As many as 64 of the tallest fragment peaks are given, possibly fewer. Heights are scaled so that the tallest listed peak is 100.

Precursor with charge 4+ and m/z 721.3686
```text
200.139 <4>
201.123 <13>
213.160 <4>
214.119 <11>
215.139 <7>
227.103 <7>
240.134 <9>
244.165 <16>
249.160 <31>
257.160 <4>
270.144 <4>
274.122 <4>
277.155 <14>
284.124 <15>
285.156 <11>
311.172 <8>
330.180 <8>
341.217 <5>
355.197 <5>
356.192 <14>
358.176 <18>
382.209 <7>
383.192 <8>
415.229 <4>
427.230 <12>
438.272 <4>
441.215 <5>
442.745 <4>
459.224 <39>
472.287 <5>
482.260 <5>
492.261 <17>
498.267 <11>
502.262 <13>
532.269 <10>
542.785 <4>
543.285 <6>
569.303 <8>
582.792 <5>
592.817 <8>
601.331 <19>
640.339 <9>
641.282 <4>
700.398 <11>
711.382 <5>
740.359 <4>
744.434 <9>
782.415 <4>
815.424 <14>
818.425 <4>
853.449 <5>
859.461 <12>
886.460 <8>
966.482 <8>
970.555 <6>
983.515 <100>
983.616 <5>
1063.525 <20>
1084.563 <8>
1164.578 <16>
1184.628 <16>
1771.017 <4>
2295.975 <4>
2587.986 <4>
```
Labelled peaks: [(214.119, "b_3"), (257.160, "a_4"), (285.156, "b_4"), (356.192, "b_5"), (427.230, "b_6"), (472.287, "y_4"), (498.267, "b_7"), (569.303, "b_8"), (592.817, "y_11(2+)"), (640.339, "b_9"), (711.382, "b_10"), (744.434, "y_7"), (782.415, "b_11"), (853.449, "b_12"), (859.461, "y_8"), (1184.628, "y_11")]
Best candidate: AAAAAAAAAAAAAASALSSEEPEVN(deam)GSKPISR
Estimated confidence: probable
Monoisotopic mass: 2881.4417 Da
Mass error: +1.2 ppm
Intensity explained: 21%
Cleavages seen: 14 of 31
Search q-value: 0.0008
From protein: Kinectin 1 (ktn1, A0A8C4E2Z8)
Protein's organism: Dicentrarchus labrax
Stretches of unproven order: A13-E21, P22-V24, G26-K28, P29-R32

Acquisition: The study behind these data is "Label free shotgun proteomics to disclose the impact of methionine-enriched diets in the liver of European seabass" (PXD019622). The sample analysed here came from Dicentrarchus labrax. Conditions of this sample: material: liver; time: 85 days of feeding. Proteins were digested with trypsin. The instrument used was Q Exactive.